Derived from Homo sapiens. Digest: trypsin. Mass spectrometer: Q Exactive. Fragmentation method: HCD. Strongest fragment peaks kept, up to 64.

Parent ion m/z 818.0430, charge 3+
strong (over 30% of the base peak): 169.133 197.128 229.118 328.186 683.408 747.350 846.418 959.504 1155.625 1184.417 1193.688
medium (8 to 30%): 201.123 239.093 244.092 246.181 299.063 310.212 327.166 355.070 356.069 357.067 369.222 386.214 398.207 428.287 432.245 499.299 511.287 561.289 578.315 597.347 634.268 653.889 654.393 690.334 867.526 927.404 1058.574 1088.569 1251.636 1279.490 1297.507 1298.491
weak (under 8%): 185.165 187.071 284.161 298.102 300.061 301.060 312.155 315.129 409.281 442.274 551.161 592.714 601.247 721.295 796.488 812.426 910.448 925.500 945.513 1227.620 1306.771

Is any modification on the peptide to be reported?
Yes, the following: methylthio (MMTS) blocking on C9.

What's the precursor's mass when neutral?
Using (m/z − 1.00728) × 3, the mass is 2451.107 Da.

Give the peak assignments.
y7 at 747.350, y11 at 1155.625, y8 at 846.418, y9 at 959.504, b12 at 1184.417, internal-LPV at 310.212, b13 at 1297.507, y11^2 at 578.315, y10 at 1058.574, y6 at 690.334, y5 at 561.289, y2 at 246.181, y4 at 432.245, b7 at 634.268, b13-H2O at 1279.490, internal-PVLV at 409.281, internal-AQD at 315.129, b8 at 721.295

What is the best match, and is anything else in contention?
{"VGSSSSESC(mmts)AQDLPVLVGEEGEVK": "confident, 99%"}